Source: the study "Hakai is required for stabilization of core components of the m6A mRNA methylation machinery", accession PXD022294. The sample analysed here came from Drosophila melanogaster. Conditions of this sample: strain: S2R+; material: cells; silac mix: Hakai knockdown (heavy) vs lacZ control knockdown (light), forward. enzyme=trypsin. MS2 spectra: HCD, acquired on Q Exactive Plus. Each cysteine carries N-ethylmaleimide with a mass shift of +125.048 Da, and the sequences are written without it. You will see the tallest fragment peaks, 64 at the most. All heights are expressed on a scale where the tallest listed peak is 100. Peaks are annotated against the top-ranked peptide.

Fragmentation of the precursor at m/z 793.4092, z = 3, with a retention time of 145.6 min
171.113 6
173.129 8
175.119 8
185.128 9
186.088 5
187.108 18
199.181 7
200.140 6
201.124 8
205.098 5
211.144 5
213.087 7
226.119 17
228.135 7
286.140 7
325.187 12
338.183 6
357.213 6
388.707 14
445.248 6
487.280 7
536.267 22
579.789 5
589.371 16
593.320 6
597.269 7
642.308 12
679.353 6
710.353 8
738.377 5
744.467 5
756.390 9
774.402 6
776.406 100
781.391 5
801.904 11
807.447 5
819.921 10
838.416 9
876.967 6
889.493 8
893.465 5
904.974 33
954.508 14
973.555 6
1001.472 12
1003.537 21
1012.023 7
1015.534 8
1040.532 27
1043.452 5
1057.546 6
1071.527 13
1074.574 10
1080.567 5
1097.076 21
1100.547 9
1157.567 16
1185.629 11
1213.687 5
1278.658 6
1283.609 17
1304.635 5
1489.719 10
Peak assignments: 175.12 is y(1)+ +R | 338.18 is y(2)+ +Y | 679.35 is y(5)+ +NQV | 776.41 is y(6)+ +P | 388.71 is y(6)++ | 889.49 is y(7)+ +L | 445.25 is y(7)++ | 1003.54 is y(8)+ +N | 1074.57 is y(9)+ +A | 1278.66 is y(11)+ +GF | 756.39 is y(20)+++ | 597.27 is b(5)+ | 710.35 is b(6)+ +I | 781.39 is b(7)+ +A | 838.42 is b(8)+ +G | 1001.47 is b(9)+ +Y | 1100.55 is b(10)+ +V | 1157.57 is b(11)+ +G | 1304.64 is b(12)+ +F | 1489.72 is b(14)+ +AN | 801.90 is b(15)++ +L | 1057.55 is y(9)-NH3+ | 185.13 is internal IA | 186.09 is internal AN | 200.14 is internal NL-CO | 205.10 is internal GF | 211.14 is internal LP | 228.14 is internal NL | 325.19 is internal NLP
Candidate: (pyro)-QKPMEIAGYVGFANLPNQVYR, firm, 99%
Mods: cyclisation to pyroglutamate on the N-terminus | Calculated mass: 2377.1889 Da | Precursor error: +7.1 ppm | Intensity explained: 48% | Backbone bonds with an ion: 15 of 20 | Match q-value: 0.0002